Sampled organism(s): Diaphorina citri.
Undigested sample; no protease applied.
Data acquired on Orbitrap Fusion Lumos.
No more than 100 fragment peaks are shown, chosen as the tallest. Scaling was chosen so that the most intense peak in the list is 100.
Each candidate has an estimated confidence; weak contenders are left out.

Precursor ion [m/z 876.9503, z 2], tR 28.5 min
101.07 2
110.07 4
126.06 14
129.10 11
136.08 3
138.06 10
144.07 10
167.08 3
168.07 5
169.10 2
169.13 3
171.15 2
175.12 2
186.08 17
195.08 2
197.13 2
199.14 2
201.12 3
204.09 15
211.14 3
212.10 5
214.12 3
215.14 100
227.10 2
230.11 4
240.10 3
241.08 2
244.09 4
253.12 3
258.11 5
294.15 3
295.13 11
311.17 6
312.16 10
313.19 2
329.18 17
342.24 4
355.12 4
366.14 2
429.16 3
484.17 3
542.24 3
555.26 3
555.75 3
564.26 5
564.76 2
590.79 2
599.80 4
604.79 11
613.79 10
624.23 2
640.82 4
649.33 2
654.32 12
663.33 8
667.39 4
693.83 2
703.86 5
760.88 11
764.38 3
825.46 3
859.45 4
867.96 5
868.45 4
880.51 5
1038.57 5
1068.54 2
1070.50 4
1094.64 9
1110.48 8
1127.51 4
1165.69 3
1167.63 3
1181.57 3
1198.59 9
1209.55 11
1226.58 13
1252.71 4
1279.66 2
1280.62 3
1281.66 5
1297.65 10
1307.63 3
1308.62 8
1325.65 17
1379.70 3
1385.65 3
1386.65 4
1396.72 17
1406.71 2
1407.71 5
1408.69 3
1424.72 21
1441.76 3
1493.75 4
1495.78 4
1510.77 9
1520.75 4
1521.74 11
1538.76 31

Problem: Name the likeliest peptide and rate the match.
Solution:
1. QENESAPRSAGVVVNPV 0.99

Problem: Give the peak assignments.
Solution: 101.07 is a1 | 169.10 is internal-AP | 171.15 is internal-VV-CO | 197.13 is y2-H2O | 199.14 is internal-VV | 212.10 is internal-NP | 214.12 is internal-VN | 215.14 is y2 | 230.11 is a2 | 240.10 is b2-H2O | 241.08 is b2-NH3 | 244.09 is internal-EN | 258.11 is b2 | 311.17 is y3-H2O | 312.16 is y3-NH3 | 313.19 is internal-VVN | 329.18 is y3 | 355.12 is b3-NH3 | 484.17 is b4-NH3 | 555.26 is b11-H2O^2 | 555.75 is b11-NH3^2 | 564.26 is b11^2 | 604.79 is b12-H2O^2 | 613.79 is b12^2 | 654.32 is b13-H2O^2 | 663.33 is b13^2 | 703.86 is b14-H2O^2 | 760.88 is b15-H2O^2 | 1070.50 is b10 | 1094.64 is y11 | 1110.48 is b11-NH3 | 1127.51 is b11 | 1198.59 is a12 | 1209.55 is b12-NH3 | 1226.58 is b12 | 1252.71 is y13 | 1297.65 is a13 | 1307.63 is b13-H2O | 1308.62 is b13-NH3 | 1325.65 is b13 | 1396.72 is a14 | 1406.71 is b14-H2O | 1424.72 is b14 | 1495.78 is y15 | 1510.77 is a15 | 1520.75 is b15-H2O | 1521.74 is b15-NH3 | 1538.76 is b15

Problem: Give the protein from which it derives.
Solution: Prefoldin subunit 2 (LOC103506804, A0A1S3CWV2), residues 128 to 144.

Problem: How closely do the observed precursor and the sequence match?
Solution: The expected m/z is 876.9474, making the error +3.3 ppm.

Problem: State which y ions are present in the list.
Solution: y2, y3, y11, y13 and y15.

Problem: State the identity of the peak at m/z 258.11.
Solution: The peak at m/z 258.11 comes from b2, that is, the first 2 residues (QE), charge 1+.